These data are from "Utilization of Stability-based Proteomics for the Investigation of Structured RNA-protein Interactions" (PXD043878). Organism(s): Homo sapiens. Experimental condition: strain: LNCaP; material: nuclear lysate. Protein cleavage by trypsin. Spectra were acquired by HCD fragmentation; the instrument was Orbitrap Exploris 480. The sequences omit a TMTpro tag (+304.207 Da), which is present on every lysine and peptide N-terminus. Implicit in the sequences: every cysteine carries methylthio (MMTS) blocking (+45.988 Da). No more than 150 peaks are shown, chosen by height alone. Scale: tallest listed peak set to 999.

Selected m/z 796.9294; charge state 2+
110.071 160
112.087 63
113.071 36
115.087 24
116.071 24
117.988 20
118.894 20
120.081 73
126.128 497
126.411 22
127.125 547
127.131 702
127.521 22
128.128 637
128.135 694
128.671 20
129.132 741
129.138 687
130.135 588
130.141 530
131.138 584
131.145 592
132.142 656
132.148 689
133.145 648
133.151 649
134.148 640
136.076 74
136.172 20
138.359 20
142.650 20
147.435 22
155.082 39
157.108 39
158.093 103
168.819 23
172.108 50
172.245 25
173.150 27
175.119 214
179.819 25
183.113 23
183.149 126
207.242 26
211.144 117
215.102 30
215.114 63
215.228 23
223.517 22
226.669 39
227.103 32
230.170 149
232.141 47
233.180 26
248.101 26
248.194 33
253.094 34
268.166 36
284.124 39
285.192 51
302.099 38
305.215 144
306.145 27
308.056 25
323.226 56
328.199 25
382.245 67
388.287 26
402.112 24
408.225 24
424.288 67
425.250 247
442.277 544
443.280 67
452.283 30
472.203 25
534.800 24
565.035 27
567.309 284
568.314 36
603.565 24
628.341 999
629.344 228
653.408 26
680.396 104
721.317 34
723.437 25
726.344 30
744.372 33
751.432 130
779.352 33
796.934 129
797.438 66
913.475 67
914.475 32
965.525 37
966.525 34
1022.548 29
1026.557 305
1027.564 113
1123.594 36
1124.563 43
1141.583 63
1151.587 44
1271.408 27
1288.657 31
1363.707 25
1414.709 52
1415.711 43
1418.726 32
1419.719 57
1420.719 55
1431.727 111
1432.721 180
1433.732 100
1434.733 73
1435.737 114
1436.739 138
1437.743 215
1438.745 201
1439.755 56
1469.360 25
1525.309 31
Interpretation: FEVLNDELPGR, 0.55 or EFVLNDELPGR, 0.10
These differ by one swap of neighbours.
Fragment annotation for the leading candidate:
reporter ion 129.132
reporter ion 127.131
reporter ion 128.135
reporter ion 132.148
reporter ion 129.138
reporter ion 132.142
reporter ion 133.151
reporter ion 133.145
reporter ion 134.148
reporter ion 128.128
reporter ion 131.145
reporter ion 130.135
reporter ion 131.138
reporter ion 127.125
y4 442.277
reporter ion 130.141
reporter ion 126.128
y4-NH3 425.250
y1 175.119
intact tag 305.215
precursor²⁺ 796.934
b3 680.396
y1-NH3 158.093
imm F 120.081
y8 913.475
a1 424.288
y4 13C 443.280
precursor²⁺ 13C 797.438
y10 1141.583
y2-NH3 215.114
imm R-NH3 112.087
y2 232.141
b7 1151.587
y10-NH3 1124.563
y1-H2O 157.108
a7 1123.594
int. LPG 268.166
y8 13C 914.475
b1 452.283
b6 1022.548
int. LNDE 472.203